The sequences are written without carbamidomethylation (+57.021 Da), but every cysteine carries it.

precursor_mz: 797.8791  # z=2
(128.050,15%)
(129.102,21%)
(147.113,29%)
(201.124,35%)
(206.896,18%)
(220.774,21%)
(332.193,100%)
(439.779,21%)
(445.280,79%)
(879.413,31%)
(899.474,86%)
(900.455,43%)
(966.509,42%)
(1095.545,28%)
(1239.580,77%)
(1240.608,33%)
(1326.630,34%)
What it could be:
#1 NGPSGSEGYW(+15.99)VINAK, leaning
Fragment matches: 129.102 is y1-H2O, 147.113 is y1, 201.124 is y2-NH3, 332.193 is y3, 445.280 is y4, 966.509 is y8, 1095.545 is y9, 1326.630 is y12

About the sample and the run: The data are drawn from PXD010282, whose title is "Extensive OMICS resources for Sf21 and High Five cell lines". Species in the dataset: Spodoptera frugiperda and Trichoplusia ni. Recorded for this sample: strain: High Five; material: cells; extract: tryptic peptides, high pH reversed-phase prefractionated; method: MaxQuant Andromeda peak list, HCD FTMS. Protease: trypsin. The software merged each recognised isotope cluster into one peak at charge 1.